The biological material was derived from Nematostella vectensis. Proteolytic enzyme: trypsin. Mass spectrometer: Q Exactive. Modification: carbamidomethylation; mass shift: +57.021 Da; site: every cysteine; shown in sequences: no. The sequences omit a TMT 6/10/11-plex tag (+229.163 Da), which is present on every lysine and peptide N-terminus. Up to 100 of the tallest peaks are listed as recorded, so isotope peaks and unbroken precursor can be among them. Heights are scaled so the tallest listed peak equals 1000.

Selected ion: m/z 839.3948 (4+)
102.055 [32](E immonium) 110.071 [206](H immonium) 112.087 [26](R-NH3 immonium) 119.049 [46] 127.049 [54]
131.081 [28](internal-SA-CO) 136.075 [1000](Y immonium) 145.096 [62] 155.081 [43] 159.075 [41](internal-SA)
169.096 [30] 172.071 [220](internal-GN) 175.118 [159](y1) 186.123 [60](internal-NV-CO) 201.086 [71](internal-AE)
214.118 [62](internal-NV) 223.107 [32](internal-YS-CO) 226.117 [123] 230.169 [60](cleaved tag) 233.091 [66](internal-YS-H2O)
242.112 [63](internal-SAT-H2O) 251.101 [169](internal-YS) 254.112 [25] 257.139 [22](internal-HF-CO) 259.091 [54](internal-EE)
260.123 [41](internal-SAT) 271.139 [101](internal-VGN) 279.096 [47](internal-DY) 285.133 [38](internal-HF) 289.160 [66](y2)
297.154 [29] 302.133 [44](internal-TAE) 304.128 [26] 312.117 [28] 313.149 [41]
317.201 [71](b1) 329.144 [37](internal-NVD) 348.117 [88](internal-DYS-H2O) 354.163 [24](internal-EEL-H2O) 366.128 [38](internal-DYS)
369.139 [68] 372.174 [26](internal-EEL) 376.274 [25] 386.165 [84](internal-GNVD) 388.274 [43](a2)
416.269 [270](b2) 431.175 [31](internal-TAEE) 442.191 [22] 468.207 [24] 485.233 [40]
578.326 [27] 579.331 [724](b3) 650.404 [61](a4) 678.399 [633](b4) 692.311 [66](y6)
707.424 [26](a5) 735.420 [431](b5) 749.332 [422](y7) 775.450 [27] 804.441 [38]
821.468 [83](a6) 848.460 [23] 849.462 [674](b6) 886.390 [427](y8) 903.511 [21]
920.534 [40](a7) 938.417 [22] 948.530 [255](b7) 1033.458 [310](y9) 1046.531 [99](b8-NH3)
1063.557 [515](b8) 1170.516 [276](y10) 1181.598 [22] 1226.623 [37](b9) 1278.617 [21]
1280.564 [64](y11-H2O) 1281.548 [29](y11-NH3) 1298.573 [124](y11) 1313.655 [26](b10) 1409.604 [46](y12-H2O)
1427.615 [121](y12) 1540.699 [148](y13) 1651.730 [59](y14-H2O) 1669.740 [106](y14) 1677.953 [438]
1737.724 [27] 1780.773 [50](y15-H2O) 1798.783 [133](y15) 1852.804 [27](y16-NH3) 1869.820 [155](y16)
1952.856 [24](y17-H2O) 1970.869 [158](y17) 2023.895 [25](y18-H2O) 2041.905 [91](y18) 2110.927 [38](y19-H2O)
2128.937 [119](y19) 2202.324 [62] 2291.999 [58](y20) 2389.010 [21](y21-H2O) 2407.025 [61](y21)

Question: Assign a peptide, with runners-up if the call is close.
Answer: SVYVGNVDYSATAEELEQHFHGCGSVNR
Posterior probability: 0.99

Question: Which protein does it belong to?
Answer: RRM domain-containing protein (NEMVEDRAFT_v1g89518, A7RPZ7), residues 41 to 68.

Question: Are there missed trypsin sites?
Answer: None.